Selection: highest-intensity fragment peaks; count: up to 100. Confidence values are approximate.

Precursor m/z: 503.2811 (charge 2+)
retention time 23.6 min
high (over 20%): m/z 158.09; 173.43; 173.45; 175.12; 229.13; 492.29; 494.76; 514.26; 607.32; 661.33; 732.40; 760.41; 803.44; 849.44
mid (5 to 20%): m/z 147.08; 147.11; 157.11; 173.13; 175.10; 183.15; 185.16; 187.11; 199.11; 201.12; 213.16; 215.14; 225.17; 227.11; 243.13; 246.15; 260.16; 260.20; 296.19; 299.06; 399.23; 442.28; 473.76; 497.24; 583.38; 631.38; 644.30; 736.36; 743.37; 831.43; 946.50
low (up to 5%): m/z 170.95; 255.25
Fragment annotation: 175.12: y1; 246.15: y2; 492.29: y4; 607.32: y5; 736.36: y6; 849.44: y7; 399.23: b3; 514.26: b4; 661.33: b5; 831.43: b7; 157.11: y1-18; 158.09: y1-17; 229.13: y2-17; 497.24: b4-17; 644.30: b5-17; 743.37: b6-17; 803.44: a7; 494.76: precursor-17^2+; 215.14: int(LE-28); 243.13: int(LE)
Top hit: RLEDFVAR, probability 90%
PTMs: none | Chemical formula: C44H72N14O13 | Calculated monoisotopic mass: 1004.5403 Da | Precursor error: +7.3 ppm | Bonds covered: 7 of 7 | From protein: ABC-type transport system, ATP-binding protein (CD630_07850, Q189Y0) | Location: 269-276 | Measured neutral mass: 1004.548 Da

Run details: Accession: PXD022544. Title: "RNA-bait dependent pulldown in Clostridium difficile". Biological source: Clostridioides difficile 630. The sample: strain: 630; material: cell lysate; extract: RNA-bait pull-down eluate (streptavidin beads). Peptides were produced with trypsin as the protease. Acquisition: HCD on Orbitrap Fusion.